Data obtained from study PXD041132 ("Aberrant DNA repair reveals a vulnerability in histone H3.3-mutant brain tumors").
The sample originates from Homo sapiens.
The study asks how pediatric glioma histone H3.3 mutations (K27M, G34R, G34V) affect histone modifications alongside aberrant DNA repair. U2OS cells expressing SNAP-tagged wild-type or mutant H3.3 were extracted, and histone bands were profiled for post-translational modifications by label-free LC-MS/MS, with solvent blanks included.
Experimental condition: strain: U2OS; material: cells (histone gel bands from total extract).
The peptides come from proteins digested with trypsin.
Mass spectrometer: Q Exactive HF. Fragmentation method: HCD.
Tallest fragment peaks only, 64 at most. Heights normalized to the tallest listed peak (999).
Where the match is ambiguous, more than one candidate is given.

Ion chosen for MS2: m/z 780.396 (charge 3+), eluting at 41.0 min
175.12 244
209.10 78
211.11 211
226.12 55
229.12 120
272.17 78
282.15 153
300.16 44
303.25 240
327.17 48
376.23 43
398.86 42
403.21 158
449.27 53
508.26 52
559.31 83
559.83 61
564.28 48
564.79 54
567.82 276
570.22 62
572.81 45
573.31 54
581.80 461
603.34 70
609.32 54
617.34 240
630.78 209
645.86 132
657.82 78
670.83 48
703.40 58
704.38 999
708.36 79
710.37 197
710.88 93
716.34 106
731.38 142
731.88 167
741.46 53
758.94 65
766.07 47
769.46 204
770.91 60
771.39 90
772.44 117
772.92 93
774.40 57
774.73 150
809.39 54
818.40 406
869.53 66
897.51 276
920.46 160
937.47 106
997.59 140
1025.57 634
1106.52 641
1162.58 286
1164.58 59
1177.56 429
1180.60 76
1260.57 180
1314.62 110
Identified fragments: 175.12 [y1] | 209.10 [int HA] | 376.23 [b6-H2O++] | 449.27 [b7++] | 508.26 [y4] | 572.81 [b9-H2O++] | 573.31 [b9-NH3++] | 617.34 [b10++] | 645.86 [b11++] | 657.82 [y12++] | 704.38 [y6] | 710.37 [b12++] | 769.46 [b6] | 774.40 [p-H2O+++] | 774.73 [p-NH3+++] | 809.39 [b14-H2O++] | 818.40 [b14++] | 897.51 [b7] | 920.46 [y8] | 997.59 [a8] | 1025.57 [b8] | 1106.52 [y10] | 1177.56 [y11] | 1314.62 [y12]
Peptide: VREK(prop)TVQQHAGETDPVTTMR [very likely]
Chemical formula: C97H163N31O34S
Intensity explained: 55%
Bonds covered: 10 of 19
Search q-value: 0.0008
Protein match: Hydroxyacylglutathione hydrolase, mitochondrial (HAGH, Q16775)
Location: 275-294
Taxon: Homo sapiens
Neutral mass: 2338.166 Da